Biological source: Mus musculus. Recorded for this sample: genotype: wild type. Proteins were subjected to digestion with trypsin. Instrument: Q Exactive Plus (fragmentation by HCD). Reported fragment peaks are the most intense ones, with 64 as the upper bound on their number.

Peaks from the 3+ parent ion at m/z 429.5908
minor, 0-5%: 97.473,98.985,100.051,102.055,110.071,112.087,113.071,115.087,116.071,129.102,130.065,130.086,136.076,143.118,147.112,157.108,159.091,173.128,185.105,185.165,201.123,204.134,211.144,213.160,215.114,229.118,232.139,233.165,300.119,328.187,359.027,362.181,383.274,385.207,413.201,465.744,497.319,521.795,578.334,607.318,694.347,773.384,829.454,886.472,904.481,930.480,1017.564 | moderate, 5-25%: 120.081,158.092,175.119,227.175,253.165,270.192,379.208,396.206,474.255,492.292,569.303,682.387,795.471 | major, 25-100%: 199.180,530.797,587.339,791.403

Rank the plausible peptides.
1. IIIRPSDIFGR (confident)

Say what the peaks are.
y9++ 530.797, y10++ 587.339, a2+ 199.180, y7+ 791.403, y4+ 492.292, imm(F) 120.081, y1+ 175.119, b7+ 795.471, y3+ 379.208, b2+ 227.175, IR internal 270.192, y8++ 474.255, y7++ 396.206, y1-NH3+ 158.092, imm(R-NH3) 112.087, y2-NH3+ 215.114, y8-NH3++ 465.744, y8-NH3+ 930.480, IIR internal 383.274, y3-NH3+ 362.181, y2+ 232.139, y6+ 694.347, y10-H2O++ 578.334, PSD internal 300.119, DI-CO internal 201.123, y5+ 607.318, y9-H2O++ 521.795, DI internal 229.118, PSDI internal 413.201, y1-H2O+ 157.108